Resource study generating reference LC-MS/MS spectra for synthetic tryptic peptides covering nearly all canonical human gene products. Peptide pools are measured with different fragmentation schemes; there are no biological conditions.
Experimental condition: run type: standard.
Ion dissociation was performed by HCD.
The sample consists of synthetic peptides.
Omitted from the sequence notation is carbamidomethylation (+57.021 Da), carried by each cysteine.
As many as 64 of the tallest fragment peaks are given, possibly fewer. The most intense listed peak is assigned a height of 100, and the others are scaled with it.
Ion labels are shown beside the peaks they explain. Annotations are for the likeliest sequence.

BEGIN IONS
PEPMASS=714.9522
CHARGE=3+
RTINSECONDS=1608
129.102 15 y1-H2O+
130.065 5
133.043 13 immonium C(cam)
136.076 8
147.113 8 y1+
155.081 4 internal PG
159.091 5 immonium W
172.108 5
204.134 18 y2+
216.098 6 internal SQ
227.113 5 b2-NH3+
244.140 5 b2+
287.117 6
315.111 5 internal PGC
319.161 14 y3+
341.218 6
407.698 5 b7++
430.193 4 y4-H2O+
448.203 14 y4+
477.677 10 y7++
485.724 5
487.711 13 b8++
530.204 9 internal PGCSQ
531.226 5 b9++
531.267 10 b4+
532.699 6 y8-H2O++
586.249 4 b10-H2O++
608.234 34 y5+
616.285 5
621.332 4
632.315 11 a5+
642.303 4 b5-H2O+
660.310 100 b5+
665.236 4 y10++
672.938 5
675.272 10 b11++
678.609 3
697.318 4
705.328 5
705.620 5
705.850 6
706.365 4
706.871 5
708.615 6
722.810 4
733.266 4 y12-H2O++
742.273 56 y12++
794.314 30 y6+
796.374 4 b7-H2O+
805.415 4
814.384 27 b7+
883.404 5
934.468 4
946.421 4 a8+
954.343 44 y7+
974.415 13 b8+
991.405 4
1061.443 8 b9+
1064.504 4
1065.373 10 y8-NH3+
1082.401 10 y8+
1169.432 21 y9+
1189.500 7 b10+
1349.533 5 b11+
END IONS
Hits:
- SRWTEPGCSQCWCEDGK | 99%
Chemical formula: C87H127N27O31S3; Precursor mass error: -0.3 ppm; Intensity explained: 84%; Cleavages seen: 13 of 16; Neutral mass: 2141.835 Da; Residues whose order the peaks leave open: S1-R2, W3-T4, P6-G7